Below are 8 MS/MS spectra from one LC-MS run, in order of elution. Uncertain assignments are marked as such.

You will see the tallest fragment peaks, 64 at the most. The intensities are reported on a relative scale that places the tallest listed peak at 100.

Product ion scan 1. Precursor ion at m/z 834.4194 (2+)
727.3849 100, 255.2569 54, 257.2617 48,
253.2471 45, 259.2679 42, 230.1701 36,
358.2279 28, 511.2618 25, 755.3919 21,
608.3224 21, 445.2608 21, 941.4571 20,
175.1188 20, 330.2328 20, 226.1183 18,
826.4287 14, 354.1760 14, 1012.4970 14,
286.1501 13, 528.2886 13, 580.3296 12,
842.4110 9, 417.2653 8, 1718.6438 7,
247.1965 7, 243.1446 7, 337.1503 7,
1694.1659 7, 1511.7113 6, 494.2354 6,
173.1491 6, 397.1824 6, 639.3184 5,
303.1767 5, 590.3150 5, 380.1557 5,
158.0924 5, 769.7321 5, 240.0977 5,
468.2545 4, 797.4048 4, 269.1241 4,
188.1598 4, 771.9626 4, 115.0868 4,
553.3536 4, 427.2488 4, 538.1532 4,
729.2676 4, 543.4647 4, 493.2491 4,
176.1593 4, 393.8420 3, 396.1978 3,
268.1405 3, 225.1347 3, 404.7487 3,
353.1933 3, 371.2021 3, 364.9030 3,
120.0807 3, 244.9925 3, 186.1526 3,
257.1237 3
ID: (tmt)-QSYFAN(deam)AQPQQR
Estimated confidence: confident, 99%
Chemical formula: C70[13C]4H111N20[15N]O23 | Precursor mass error: -1.4 ppm | Bonds covered: 10 of 11 | Residues the ladder does not order: P9-Q10
Fragment matches: 175.1188 (y_1 +R) | 303.1767 (y_2 +Q) | 528.2886 (y_4 +PQ) | 727.3849 (y_6 +AQ) | 842.4110 (y_7 +N(deam)) | 358.2279 (b_1 +(tmt)-Q) | 445.2608 (b_2 +S) | 608.3224 (b_3 +Y) | 755.3919 (b_4 +F) | 826.4287 (b_5 +A) | 941.4571 (b_6 +N(deam)) | 1012.4970 (b_7 +A) | 158.0924 (y_1-NH3) | 286.1501 (y_2-NH3) | 511.2618 (y_4-NH3) | 639.3184 (y_5-NH3) | 427.2488 (b_2-H2O) | 590.3150 (b_3-H2O) | 330.2328 (a_1) | 417.2653 (a_2) | 580.3296 (a_3) | 226.1183 (internal QP) | 257.1237 (internal QQ) | 354.1760 (internal QPQ) | 120.0807 (immonium F) | 230.1701 (tag ion)

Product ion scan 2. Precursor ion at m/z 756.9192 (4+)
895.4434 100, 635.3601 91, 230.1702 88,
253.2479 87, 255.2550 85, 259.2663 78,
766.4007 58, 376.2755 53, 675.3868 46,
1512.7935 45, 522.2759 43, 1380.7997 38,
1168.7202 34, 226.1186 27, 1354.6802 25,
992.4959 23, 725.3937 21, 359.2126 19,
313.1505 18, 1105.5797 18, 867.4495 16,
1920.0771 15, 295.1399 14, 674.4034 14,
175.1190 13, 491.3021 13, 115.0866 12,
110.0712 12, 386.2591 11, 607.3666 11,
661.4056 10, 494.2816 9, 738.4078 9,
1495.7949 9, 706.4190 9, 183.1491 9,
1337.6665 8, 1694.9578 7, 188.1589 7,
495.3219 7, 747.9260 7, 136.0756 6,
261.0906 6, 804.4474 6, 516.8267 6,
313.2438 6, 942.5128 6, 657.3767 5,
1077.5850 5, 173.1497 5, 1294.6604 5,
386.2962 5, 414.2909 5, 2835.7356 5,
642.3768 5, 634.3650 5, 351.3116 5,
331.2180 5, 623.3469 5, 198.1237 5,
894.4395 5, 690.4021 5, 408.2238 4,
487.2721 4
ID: (tmt)-EYLMEPLPQSINPNHK(tmt)PSN(deam)K(tmt)
Estimated confidence: confident, 98%
Chemical formula: C127[13C]12H221N30[15N]3O39S | Precursor mass error: +3.9 ppm | Bonds covered: 15 of 19 | Residues the ladder does not order: P8-Q9, S10-I11, N14-H15, P17-S18
Fragment matches: 376.2755 (y_1 +K(tmt)) | 491.3021 (y_2 +N(deam)) | 675.3868 (y_4 +PS) | 516.8267 (y_5 2+ +K(tmt)) | 642.3768 (y_7 2+ +NH) | 1380.7997 (y_8 +P) | 747.9260 (y_9 2+ +N) | 1694.9578 (y_11 +SI) | 1920.0771 (y_13 +PQ) | 359.2126 (b_1 +(tmt)-E) | 522.2759 (b_2 +Y) | 635.3601 (b_3 +L) | 766.4007 (b_4 +M) | 895.4434 (b_5 +E) | 992.4959 (b_6 +P) | 1105.5797 (b_7 +L) | 657.3767 (y_4-H2O) | 1512.7935 (b_11-H2O) | 331.2180 (a_1) | 494.2816 (a_2) | 607.3666 (a_3) | 738.4078 (a_4) | 867.4495 (a_5) | 1077.5850 (a_7) | 198.1237 (internal PQ-CO) | 226.1186 (internal PQ) | 261.0906 (internal ME) | 295.1399 (internal PQS-H2O) | 313.1505 (internal PQS) | 495.3219 (internal HK(tmt)) | 706.4190 (internal PNHK(tmt)) | 110.0712 (immonium H) | 136.0756 (immonium Y) | 230.1702 (tag ion)

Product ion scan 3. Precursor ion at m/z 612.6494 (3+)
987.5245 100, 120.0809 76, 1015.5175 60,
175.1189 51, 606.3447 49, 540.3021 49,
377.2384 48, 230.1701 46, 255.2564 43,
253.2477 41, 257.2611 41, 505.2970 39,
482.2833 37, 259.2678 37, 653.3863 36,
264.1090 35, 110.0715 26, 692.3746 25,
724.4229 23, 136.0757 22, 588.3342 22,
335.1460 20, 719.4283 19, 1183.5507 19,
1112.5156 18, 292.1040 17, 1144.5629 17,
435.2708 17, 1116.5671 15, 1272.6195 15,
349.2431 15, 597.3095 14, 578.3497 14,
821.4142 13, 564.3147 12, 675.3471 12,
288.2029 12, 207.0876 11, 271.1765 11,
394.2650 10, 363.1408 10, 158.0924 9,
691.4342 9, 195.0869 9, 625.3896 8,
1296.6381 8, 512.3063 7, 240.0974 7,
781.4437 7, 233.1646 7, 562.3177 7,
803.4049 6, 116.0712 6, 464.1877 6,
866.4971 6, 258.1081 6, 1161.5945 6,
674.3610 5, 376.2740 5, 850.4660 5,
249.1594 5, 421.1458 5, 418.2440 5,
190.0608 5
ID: (tmt)-FYLAGN(-nh3)HEQEFLR
Estimated confidence: likely, 75%
Fragment matches: 175.1189 (y_1 +R) | 288.2029 (y_2 +L) | 435.2708 (y_3 +F) | 564.3147 (y_4 +E) | 692.3746 (y_5 +Q) | 821.4142 (y_6 +E) | 1112.5156 (y_9 +GN(-nh3)H) | 1183.5507 (y_10 +A) | 1296.6381 (y_11 +L) | 377.2384 (b_1 +(tmt)-F) | 540.3021 (b_2 +Y) | 653.3863 (b_3 +L) | 724.4229 (b_4 +A) | 781.4437 (b_5 +G) | 1015.5175 (b_7 +N(-nh3)H) | 1144.5629 (b_8 +E) | 1272.6195 (b_9 +Q) | 158.0924 (y_1-NH3) | 271.1765 (y_2-NH3) | 418.2440 (y_3-NH3) | 674.3610 (y_5-H2O) | 675.3471 (y_5-NH3) | 803.4049 (y_6-H2O) | 349.2431 (a_1) | 512.3063 (a_2) | 625.3896 (a_3) | 987.5245 (a_7) | 1116.5671 (a_8) | 240.0974 (internal EQ-H2O) | 258.1081 (internal EQ) | 292.1040 (internal GN(-nh3)H) | 363.1408 (internal AGN(-nh3)H) | 421.1458 (internal GN(-nh3)HE) | 110.0715 (immonium H) | 120.0809 (immonium F) | 136.0757 (immonium Y) | 230.1701 (tag ion)

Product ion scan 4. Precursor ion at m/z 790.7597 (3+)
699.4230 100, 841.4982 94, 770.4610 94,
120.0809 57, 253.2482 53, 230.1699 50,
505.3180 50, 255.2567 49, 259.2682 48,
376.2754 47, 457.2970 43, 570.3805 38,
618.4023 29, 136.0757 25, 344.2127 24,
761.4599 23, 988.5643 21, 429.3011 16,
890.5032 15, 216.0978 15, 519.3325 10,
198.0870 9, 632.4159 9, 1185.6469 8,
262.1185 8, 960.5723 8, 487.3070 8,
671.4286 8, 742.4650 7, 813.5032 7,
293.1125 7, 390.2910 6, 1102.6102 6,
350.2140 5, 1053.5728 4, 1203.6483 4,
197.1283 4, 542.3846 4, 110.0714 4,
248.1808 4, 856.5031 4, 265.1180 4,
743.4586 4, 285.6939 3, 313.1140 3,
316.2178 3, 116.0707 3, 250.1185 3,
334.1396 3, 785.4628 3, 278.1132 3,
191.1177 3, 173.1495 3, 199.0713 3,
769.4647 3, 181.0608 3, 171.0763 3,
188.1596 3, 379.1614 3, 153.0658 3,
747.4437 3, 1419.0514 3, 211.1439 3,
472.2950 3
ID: (tmt)-NILEAAFNTNYEE(me)IEK(tmt)
Estimated confidence: probable, 85%
Chemical formula: C101[13C]8H170N22[15N]2O34 | Precursor mass error: +2.2 ppm | Bonds covered: 15 of 15 | Residues the ladder does not order: none
Fragment matches: 376.2754 (y_1 +K(tmt)) | 505.3180 (y_2 +E) | 618.4023 (y_3 +I) | 761.4599 (y_4 +E(me)) | 890.5032 (y_5 +E) | 1053.5728 (y_6 +Y) | 344.2127 (b_1 +(tmt)-N) | 457.2970 (b_2 +I) | 570.3805 (b_3 +L) | 699.4230 (b_4 +E) | 770.4610 (b_5 +A) | 841.4982 (b_6 +A) | 988.5643 (b_7 +F) | 1102.6102 (b_8 +N) | 1203.6483 (b_9 +T) | 487.3070 (y_2-H2O) | 1185.6469 (b_9-H2O) | 316.2178 (a_1) | 429.3011 (a_2) | 542.3846 (a_3) | 671.4286 (a_4) | 742.4650 (a_5) | 813.5032 (a_6) | 960.5723 (a_7) | 198.0870 (internal NT-H2O) | 216.0978 (internal NT) | 250.1185 (internal NY-CO) | 262.1185 (internal FN) | 265.1180 (internal YE-CO) | 278.1132 (internal NY) | 293.1125 (internal YE) | 379.1614 (internal TNY) | 120.0809 (immonium F) | 136.0757 (immonium Y) | 230.1699 (tag ion)

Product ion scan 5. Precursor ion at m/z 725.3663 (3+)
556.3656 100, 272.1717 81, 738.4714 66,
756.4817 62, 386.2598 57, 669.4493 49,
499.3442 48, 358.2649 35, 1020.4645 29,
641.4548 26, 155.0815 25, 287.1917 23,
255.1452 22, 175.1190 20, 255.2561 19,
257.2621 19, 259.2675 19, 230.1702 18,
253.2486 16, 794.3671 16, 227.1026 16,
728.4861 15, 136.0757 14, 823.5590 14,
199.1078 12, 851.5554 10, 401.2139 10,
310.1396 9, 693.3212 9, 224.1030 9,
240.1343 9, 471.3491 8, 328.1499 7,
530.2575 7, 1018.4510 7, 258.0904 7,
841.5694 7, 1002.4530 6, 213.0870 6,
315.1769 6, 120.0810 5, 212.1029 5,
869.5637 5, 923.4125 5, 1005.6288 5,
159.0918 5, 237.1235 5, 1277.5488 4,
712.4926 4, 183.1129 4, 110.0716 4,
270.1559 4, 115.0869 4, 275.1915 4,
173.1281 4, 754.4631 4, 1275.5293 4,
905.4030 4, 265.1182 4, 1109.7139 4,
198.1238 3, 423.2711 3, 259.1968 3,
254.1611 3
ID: unassigned

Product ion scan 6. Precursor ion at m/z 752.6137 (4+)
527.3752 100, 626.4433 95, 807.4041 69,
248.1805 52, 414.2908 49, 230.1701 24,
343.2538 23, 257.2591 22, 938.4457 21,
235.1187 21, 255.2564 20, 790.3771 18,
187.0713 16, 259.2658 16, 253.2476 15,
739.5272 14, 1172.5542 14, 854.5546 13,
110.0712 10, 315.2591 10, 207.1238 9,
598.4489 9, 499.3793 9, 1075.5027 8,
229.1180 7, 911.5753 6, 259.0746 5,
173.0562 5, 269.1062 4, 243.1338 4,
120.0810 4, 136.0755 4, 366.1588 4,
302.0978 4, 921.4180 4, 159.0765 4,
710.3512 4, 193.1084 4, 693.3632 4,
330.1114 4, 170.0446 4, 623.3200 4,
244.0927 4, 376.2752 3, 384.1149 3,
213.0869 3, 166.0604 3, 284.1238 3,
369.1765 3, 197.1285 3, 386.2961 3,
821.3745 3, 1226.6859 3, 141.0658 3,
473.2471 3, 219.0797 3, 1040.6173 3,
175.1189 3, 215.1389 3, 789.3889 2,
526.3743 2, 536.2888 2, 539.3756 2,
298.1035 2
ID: [+229.1629]-IALVIDGEGELEMAC[+45.9877]PHMPSSSSNSR selected as M+2
Estimated confidence: probable, 90%
Fragment matches: 175.1189 (y_1 +R) | 821.3745 (y_8) | 343.2538 (b_1 +[+229.1629]-I) | 414.2908 (b_2 +A) | 527.3752 (b_3 +L) | 626.4433 (b_4 +V) | 739.5272 (b_5 +I) | 854.5546 (b_6 +D) | 911.5753 (b_7 +G) | 1040.6173 (b_8 +E) | 1226.6859 (b_10 +GE) | 315.2591 (a_1) | 386.2961 (a_2) | 499.3793 (a_3) | 598.4489 (a_4) | 159.0765 (internal GE-CO) | 173.0562 (internal DG) | 187.0713 (internal GE) | 207.1238 (internal PH-CO) | 215.1389 (internal EL-CO) | 229.1180 (internal ID) | 235.1187 (internal PH) | 243.1338 (internal EL) | 244.0927 (internal GEG) | 269.1062 (internal HM) | 302.0978 (internal DGE) | 366.1588 (internal PHM) | 384.1149 (internal C[+45.9877]PH) | 110.0712 (immonium H) | 230.1701 (tag ion)

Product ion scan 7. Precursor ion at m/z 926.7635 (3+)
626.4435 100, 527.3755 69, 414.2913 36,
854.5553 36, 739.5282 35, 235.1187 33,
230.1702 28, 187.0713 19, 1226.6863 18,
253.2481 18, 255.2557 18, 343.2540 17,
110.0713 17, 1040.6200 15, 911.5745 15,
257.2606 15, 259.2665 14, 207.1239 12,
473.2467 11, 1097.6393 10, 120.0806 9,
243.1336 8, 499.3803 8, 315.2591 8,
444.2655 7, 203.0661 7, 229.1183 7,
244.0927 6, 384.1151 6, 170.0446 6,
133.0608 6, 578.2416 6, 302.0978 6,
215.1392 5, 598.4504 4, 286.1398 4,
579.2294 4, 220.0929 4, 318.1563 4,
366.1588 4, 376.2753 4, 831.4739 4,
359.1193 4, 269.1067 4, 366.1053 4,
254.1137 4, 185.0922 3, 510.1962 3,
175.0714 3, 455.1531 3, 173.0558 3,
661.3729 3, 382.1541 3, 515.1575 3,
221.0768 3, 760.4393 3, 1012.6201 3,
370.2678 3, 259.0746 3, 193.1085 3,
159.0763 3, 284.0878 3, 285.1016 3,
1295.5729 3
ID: [+229.1629]-IALVIDGEGELEM[+15.9949]AC[+45.9877]PHMPSSSSN
Estimated confidence: likely, 65%
Other possibilities: [+229.1629]-IALVIDGEGELEMAC[+45.9877]PHM[+15.9949]PSSSSN [unlikely, 20%]
The fragments leave the site open.
Fragment matches under the best match: 133.0608 (y_1 +N) | 220.0929 (y_2 +S) | 578.2416 (y_6) | 343.2540 (b_1 +[+229.1629]-I) | 414.2913 (b_2 +A) | 527.3755 (b_3 +L) | 626.4435 (b_4 +V) | 739.5282 (b_5 +I) | 854.5553 (b_6 +D) | 911.5745 (b_7 +G) | 1040.6200 (b_8 +E) | 1097.6393 (b_9 +G) | 1226.6863 (b_10 +E) | 203.0661 (y_2-NH3) | 315.2591 (a_1) | 499.3803 (a_3) | 598.4504 (a_4) | 1012.6201 (a_8) | 159.0763 (internal GE-CO) | 173.0558 (internal DG) | 175.0714 (internal SS) | 185.0922 (internal PS) | 187.0713 (internal GE) | 207.1239 (internal PH-CO) | 215.1392 (internal EL-CO) | 229.1183 (internal ID) | 235.1187 (internal PH) | 243.1336 (internal EL) | 244.0927 (internal GEG) | 269.1067 (internal HM) | 284.0878 (internal DGE-H2O) | 286.1398 (internal IDG) | 302.0978 (internal DGE) | 359.1193 (internal DGEG) | 366.1588 (internal PHM) | 384.1151 (internal C[+45.9877]PH) | 455.1531 (internal AC[+45.9877]PH) | 515.1575 (internal C[+45.9877]PHM) | 110.0713 (immonium H) | 230.1702 (tag ion)

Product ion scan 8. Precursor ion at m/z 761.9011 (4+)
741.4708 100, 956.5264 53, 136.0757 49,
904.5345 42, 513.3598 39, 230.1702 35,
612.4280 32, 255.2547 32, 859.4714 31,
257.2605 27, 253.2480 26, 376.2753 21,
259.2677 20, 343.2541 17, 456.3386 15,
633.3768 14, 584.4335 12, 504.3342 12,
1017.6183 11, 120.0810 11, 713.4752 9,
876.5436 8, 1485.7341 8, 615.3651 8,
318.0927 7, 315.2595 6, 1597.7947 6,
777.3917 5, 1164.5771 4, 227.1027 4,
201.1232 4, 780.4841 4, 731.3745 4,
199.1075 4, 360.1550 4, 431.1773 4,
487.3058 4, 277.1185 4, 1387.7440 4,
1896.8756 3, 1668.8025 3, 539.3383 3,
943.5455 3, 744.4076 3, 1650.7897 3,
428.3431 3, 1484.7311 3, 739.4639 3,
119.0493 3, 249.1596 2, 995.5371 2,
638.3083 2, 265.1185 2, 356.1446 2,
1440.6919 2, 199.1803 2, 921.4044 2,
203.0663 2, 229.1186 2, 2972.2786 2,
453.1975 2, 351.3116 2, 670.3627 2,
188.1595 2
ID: unknown

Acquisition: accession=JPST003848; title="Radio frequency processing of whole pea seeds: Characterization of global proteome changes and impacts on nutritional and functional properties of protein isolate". The biological material was derived from Lathyrus oleraceus subsp. oleraceus. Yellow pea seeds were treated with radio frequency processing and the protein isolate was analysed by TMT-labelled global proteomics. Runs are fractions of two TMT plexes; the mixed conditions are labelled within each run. Conditions of this sample: material: seed protein isolate. Protein digestion was performed with trypsin. Source instrument: Q Exactive.